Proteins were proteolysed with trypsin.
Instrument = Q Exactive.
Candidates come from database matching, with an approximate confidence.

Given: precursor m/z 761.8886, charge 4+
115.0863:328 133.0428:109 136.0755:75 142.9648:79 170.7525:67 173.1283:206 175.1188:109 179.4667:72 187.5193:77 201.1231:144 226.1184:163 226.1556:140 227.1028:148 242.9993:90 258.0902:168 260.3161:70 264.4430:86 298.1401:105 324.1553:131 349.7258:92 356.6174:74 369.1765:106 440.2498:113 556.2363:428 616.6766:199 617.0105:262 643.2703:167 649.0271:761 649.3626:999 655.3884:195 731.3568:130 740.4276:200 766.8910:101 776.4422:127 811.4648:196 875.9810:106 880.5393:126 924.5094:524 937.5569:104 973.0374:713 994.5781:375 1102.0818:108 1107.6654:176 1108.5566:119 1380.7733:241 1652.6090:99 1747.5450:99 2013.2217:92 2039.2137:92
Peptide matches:
1) SLSPQAGSDPC[Carbamidomethyl]PPEAAVC[Carbamidomethyl]LLGGPKPVNLGR 0.90
Chemical formula: C130H214N38O42S2
Bonds covered: 13 of 29
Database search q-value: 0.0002
Precursor neutral mass: 3043.525 Da
Residues the ladder does not order: S1-L2, S3-C11, C18-L19, P23-K24, P25-G29
Peak annotations:
115.0863 328 unknown
133.0428 109 C(cam) immonium
136.0755 75 unknown
142.9648 79 unknown
170.7525 67 unknown
173.1283 206 a2
175.1188 109 y1
179.4667 72 unknown
187.5193 77 unknown
201.1231 144 b2
226.1184 163 internal PQ
226.1556 140 internal PK
227.1028 148 internal PE
242.9993 90 unknown
258.0902 168 internal PC[Carbamidomethyl]
260.3161 70 unknown
264.4430 86 unknown
298.1401 105 internal PEA
324.1553 131 internal PPE
349.7258 92 unknown
356.6174 74 unknown
369.1765 106 internal PEAA
440.2498 113 unknown
556.2363 428 internal PQAGSD
616.6766 199 y18 3+
617.0105 262 y18 3+ isotope
643.2703 167 unknown
649.0271 761 y19 3+
649.3626 999 y19 3+ isotope
655.3884 195 y6
731.3568 130 unknown
740.4276 200 y14 2+
766.8910 101 unknown
776.4422 127 unknown
811.4648 196 y16 2+
875.9810 106 y17 2+
880.5393 126 y8
924.5094 524 y18 2+
937.5569 104 y9
973.0374 713 y19 2+
994.5781 375 y10
1102.0818 108 unknown
1107.6654 176 y11
1108.5566 119 unknown
1380.7733 241 y13
1652.6090 99 unknown
1747.5450 99 unknown
2013.2217 92 unknown
2039.2137 92 unknown